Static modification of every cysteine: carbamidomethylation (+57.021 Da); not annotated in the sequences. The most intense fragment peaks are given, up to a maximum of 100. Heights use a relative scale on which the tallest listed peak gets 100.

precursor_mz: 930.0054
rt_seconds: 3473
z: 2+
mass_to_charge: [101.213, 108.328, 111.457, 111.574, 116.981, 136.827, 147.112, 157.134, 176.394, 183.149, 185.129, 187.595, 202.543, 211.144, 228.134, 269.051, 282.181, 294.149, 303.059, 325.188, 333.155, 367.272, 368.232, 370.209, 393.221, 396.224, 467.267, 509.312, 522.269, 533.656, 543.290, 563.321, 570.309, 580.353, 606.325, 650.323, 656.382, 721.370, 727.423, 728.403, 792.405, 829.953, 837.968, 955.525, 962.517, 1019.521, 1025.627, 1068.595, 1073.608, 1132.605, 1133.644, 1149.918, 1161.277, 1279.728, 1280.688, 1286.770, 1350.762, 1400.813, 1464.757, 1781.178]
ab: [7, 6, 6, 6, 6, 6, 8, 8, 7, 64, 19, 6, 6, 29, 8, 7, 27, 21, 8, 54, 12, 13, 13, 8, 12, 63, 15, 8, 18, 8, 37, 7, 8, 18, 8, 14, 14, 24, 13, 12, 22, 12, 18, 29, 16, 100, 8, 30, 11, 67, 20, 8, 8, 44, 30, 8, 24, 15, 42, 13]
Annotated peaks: 147.112 -> y1; 294.149 -> y2; 393.221 -> y3; 522.269 -> y4; 650.323 -> y5; 721.370 -> y6; 792.405 -> y7; 962.517 -> y9; 1019.521 -> y10; 1132.605 -> y11; 1464.757 -> y14; 837.968 -> y16^2; 185.129 -> b2; 282.181 -> b3; 509.312 -> b5; 580.353 -> b6; 727.423 -> b7; 955.525 -> y10-CH4SO; 563.321 -> b6-NH3; 157.134 -> a2; 228.134 -> internal IGG; 325.188 -> internal PIN; 333.155 -> internal NAF; 396.224 -> internal APIN; 656.382 -> internal PINAFI
Possible sequences:
  LAPINAFIGGLAAQEVM(ox)K: 0.99
Modified residues: oxidation on M17; Theoretical neutral mass: 1858.0023 Da; Precursor error: -3.2 ppm; Intensity explained: 55%; Species: Homo sapiens; Measured neutral mass: 1857.996 Da; Stretches of unproven order: L1-A2, G10-L11

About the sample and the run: Source species: Homo sapiens. The method of fragmentation was HCD.